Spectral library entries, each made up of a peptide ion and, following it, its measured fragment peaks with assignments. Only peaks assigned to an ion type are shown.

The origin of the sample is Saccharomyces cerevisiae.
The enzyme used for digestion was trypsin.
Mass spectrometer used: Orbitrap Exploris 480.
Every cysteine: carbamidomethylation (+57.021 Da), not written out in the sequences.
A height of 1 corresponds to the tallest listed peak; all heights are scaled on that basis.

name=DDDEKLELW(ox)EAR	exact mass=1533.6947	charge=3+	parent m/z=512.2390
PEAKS
(102.0555,0.47) (imm(E))|(175.1197,0.28) (y1)|(203.0677,0.36) (a2)|(231.0616,0.18) (b2)|(246.1570,0.55) (y2)|(280.1330,0.33) (y4-H2O++)|(375.1992,0.71) (y3)|(530.7889,0.25) (y8++)|
(577.2738,1.00) (y4)|(652.8331,0.22) (y10++)|(690.3572,0.41) (y5)|(819.3961,0.43) (y6)|(845.3497,0.22) (b7)|(932.4849,0.54) (y7)
Assignment confidence: strong

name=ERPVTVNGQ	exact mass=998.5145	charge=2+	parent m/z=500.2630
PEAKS
(101.0708,0.16) (imm(Q))|(102.0552,0.12) (a1)|(130.0498,0.73) (y1-NH3)|(147.0760,0.68) (y1)|(172.0711,0.17) (internal NG)|(173.1289,0.14) (internal VT-CO)|(187.0707,0.39) (y2-NH3)|(201.1233,0.10) (internal VT)|
(204.0980,0.50) (y2)|(214.1189,0.09) (internal VN)|(269.1254,0.39) (b2-NH3)|(286.1509,0.35) (b2)|(298.1751,0.08) (internal PVT)|(300.1314,0.13) (y3-H2O)|(301.1154,0.26) (y3-NH3)|(318.1409,0.11) (y3)|
(332.6932,0.09) (b6-H2O++)|(454.2779,0.24) (a4)|(482.2713,0.42) (b4)|(555.3253,0.13) (a5)|(565.3087,0.59) (b5-H2O)|(583.3195,1.00) (b5)|(654.3939,0.67) (a6)|(664.3813,0.12) (b6-H2O)|
(682.3885,0.79) (b6)|(768.4408,0.27) (a7)|(796.4301,0.91) (b7)|(825.4581,0.31) (a8)|(853.4517,0.63) (b8)
Assignment confidence: very strong